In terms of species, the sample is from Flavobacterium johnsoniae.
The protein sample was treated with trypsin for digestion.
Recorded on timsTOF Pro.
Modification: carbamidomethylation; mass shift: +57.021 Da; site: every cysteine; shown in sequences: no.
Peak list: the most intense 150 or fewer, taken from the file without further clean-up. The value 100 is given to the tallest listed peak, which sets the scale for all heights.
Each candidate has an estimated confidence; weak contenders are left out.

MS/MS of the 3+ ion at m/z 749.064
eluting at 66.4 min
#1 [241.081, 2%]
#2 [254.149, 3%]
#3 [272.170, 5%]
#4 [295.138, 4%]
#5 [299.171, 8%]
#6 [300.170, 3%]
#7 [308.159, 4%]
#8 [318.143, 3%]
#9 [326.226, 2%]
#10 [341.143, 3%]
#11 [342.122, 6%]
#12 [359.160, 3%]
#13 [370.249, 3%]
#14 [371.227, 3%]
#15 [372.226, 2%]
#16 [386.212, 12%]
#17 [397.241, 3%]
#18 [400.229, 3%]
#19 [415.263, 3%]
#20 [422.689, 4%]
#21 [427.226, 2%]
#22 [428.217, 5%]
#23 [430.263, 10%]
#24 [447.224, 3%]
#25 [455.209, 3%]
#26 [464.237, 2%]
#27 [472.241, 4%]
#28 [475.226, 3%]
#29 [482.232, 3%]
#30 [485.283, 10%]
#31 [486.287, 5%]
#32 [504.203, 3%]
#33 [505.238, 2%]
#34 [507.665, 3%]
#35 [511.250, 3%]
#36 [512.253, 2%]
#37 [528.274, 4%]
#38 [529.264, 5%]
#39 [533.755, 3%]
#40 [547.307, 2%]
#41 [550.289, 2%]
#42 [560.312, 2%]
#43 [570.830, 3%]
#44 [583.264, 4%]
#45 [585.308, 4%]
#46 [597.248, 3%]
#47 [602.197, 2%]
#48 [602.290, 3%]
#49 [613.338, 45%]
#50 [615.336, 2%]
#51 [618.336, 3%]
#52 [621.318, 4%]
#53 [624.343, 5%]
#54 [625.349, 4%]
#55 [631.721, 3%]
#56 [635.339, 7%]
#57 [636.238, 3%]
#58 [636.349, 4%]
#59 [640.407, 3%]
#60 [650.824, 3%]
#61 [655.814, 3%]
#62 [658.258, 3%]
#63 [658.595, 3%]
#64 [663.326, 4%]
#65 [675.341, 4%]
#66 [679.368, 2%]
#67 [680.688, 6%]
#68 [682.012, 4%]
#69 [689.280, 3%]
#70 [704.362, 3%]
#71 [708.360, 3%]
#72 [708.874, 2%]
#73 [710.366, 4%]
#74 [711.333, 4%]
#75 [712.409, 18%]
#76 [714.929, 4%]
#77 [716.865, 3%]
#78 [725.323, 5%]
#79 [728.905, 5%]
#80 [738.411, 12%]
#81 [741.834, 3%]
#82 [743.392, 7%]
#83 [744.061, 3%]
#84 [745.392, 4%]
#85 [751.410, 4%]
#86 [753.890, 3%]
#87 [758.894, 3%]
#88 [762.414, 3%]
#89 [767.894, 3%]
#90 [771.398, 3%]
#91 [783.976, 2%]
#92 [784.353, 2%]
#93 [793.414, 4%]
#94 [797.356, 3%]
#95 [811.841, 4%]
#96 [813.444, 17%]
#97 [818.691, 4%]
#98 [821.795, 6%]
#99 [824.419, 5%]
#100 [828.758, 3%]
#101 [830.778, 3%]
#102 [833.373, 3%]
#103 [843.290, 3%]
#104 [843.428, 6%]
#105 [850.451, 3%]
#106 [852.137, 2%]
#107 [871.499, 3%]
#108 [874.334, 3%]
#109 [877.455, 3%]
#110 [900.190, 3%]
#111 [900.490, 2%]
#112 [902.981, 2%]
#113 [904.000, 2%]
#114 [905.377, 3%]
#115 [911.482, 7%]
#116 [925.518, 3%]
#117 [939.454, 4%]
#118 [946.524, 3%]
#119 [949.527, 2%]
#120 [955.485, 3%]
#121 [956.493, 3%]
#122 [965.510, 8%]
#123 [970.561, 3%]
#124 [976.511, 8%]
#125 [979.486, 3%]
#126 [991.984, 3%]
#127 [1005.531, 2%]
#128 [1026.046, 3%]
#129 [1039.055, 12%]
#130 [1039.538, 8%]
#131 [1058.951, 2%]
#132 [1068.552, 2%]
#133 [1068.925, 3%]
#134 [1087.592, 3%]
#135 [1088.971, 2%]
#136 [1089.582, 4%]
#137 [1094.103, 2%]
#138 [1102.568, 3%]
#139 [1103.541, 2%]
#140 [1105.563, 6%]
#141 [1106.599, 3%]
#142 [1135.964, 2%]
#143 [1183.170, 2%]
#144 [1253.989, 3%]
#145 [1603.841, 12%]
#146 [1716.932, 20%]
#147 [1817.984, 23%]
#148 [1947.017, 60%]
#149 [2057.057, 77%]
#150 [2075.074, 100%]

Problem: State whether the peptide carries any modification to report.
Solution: None to report.

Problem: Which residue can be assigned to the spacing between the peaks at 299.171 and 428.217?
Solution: Gap: 129.046 | Match: glutamate (E) | Residue mass: 129.043

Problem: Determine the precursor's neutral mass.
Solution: 2244.170 Da, calculated as (m/z − 1.00728) × 3.

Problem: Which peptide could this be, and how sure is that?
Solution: AVQETIEQLKEYTVQVNPR, probability 0.99

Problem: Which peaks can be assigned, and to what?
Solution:
y2	272.17
b3	299.17
int LKE	371.23
y3	386.21
b4	428.22
int QETI	472.24
y4	485.28
y4 iso1	486.29
b5-H2O	511.25
b5	529.26
y5	613.34
b6-H2O	624.34
b11²⁺	635.34
b12-NH3²⁺	708.36
y6	712.41
b12²⁺	716.87
y12-H2O²⁺	728.91
parent-NH3³⁺	743.39
b13-NH3²⁺	758.89
b7	771.40
y13-H2O²⁺	793.41
y7	813.44
y14-NH3²⁺	850.45
y15-H2O²⁺	900.49
y16-NH3²⁺	965.51
y8	976.51
y18²⁺	1087.59
y9	1105.56
y13	1603.84
y14	1716.93
y15	1817.98
y16	1947.02
y17-H2O	2057.06
y17	2075.07

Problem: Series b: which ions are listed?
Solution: b3, b4, b5, b7, b11 and b12.